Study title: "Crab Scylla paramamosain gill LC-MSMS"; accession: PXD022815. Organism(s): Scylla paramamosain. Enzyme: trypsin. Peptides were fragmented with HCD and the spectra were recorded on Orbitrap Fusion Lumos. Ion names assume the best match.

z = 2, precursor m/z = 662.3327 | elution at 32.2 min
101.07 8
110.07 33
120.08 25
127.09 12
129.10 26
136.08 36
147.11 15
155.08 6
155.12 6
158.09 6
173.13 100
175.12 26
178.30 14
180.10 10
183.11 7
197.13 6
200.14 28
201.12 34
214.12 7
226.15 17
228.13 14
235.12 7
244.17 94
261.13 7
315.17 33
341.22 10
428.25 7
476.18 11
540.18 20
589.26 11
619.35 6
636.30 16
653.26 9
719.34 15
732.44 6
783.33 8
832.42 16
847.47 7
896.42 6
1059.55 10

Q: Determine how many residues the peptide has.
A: Length: 12 residues.

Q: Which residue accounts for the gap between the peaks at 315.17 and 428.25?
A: The gap amounts to 113.08; the matching residue is leucine or isoleucine (L/I) at residue mass 113.08.

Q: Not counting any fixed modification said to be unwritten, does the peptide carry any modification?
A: Yes. Modification entry: oxidation on M6.

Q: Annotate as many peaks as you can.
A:
147.11 → y1 +K
244.17 → y2 +P
636.30 → y6
783.33 → y7 +M(ox)
896.42 → y8 +L
201.12 → b2 +TV
315.17 → b3 +N
428.25 → b4 +L
129.10 → y1-18
226.15 → y2-18
719.34 → y7-64
832.42 → y8-64
1059.55 → y10-64
183.11 → b2-18
173.13 → a2
200.14 → int. NL-28
214.12 → int. VN
228.13 → int. NL
261.13 → int. LM(ox)
341.22 → int. NLL
136.08 → immonium Y

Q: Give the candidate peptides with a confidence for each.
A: TVNLLM(ox)GGYDPK [high]

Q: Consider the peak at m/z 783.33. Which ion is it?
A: You are looking at y7 at m/z 783.33, which corresponds to the last 7 residues (MGGYDPK), charge 1+.